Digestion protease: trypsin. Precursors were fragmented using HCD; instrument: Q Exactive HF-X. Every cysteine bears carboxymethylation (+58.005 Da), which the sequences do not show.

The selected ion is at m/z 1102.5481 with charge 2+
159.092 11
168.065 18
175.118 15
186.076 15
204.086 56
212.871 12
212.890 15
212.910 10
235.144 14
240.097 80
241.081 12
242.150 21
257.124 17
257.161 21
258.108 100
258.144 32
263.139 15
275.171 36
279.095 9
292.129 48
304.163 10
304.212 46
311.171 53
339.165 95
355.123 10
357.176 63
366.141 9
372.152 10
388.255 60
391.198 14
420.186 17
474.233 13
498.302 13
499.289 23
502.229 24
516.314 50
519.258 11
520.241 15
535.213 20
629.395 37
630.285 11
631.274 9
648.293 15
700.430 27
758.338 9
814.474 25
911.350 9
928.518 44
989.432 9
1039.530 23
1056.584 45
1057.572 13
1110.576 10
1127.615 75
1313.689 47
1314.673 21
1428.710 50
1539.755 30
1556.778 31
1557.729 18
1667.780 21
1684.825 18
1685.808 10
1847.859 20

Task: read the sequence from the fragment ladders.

From precursor m/z 1102.5481 and charge 2+, the neutral mass comes to 2203.082 Da.

We read the y series from the C-terminus, starting from water plus a proton (19.018):
y2 275.171: +256.153 = a gap (could be K + Q, in either order)
y3 388.255: +113.084 = L/I
y4 516.314: +128.059 = Q
y5 629.395: +113.081 = L/I
y6 700.430: +71.035 = A
y7 814.474: +114.044 = N
y8 928.518: +114.044 = N
y9 1056.584: +128.066 = Q
y10 1127.615: +71.031 = A
y11 1313.689: +186.074 = W
y12 1428.710: +115.021 = D
y13 1556.778: +128.068 = Q
y14 1684.825: +128.047 = Q
Spacing between the final y ion and MH+: 519.26 = residues not identified by this step

From the N-terminus, the b series, with one proton (1.007) as its origin:
b2 258.108: +257.101 = a gap (could be A + W, or E + Q, in either order)
b3 357.176: +99.068 = V
b4 520.241: +163.065 = Y
b5 648.293: +128.052 = Q

Combined: <257.101>VYQQDWAQNNALQL<256.153>. These steps give only the mass of each gap. Leu and Ile weigh the same, so both are written L.

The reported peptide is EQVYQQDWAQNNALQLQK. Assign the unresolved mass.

Gap 257.101 -> EQ (257.101)
Gap 256.153 -> QK (256.154)
The peptide's calculated mass is 2203.066 Da.

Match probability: 90%
Annotated peaks: 275.171 [y2] | 388.255 [y3] | 516.314 [y4] | 629.395 [y5] | 700.430 [y6] | 814.474 [y7] | 928.518 [y8] | 1056.584 [y9] | 1127.615 [y10] | 1313.689 [y11] | 1428.710 [y12] | 1556.778 [y13] | 1684.825 [y14] | 258.108 [b2] | 357.176 [b3] | 520.241 [b4] | 648.293 [b5] | 257.161 [y2-18] | 258.144 [y2-17] | 498.302 [y4-18] | 499.289 [y4-17] | 1110.576 [y10-17] | 1539.755 [y13-17] | 240.097 [b2-18] | 241.081 [b2-17] | 339.165 [b3-18] | 502.229 [b4-18] | 630.285 [b5-18] | 631.274 [b5-17] | 758.338 [b6-18] | 235.144 [int VY-28] | 242.150 [int LQ] | 257.124 [int QQ] | 263.139 [int VY] | 292.129 [int YQ] | 372.152 [int QQD] | 391.198 [int QVY] | 420.186 [int YQQ] | 519.258 [int QVYQ] | 535.213 [int YQQD] | 159.092 [immonium W]